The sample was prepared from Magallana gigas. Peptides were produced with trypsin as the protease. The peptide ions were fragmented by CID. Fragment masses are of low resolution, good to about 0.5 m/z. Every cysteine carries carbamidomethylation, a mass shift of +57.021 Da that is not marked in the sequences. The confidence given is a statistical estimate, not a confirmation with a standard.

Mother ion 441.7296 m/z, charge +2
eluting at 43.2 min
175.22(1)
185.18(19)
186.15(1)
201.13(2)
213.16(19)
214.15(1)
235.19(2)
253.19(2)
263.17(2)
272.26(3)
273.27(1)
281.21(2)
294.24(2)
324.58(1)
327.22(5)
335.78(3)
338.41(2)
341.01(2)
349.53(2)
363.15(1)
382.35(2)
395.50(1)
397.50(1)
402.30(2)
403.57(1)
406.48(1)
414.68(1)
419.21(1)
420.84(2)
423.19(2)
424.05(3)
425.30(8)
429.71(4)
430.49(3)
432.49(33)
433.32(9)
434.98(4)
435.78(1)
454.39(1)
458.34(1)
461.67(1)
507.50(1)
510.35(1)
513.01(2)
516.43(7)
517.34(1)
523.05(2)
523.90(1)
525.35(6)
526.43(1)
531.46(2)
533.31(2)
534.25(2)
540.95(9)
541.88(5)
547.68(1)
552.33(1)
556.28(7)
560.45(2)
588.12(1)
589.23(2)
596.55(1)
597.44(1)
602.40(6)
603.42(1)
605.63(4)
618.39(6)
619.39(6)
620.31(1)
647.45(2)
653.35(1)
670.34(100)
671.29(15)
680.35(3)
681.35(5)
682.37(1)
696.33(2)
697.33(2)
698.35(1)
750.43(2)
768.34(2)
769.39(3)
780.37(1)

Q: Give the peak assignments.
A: 670.34 (y5); 432.49 (parent-H2O^2); 213.16 (b2); 185.18 (a2); 671.29 (y5 iso1); 425.30 (y3); 556.28 (y4); 327.22 (b3); 680.35 (a6); 769.39 (y6); 335.78 (y5^2)

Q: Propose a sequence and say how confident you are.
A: LVNMSYR
Conf.: firm

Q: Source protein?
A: Threonine synthase-like 1 (CGI_10009616, K1PRV2), residues 434 to 440; the same sequence is also encoded elsewhere (other genes: 4).

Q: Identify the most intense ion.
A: The identity of the m/z 670.34 peak is y5: the last 5 residues (NMSYR), charge 1+.

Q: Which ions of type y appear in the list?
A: y3, y4, y5 and y6.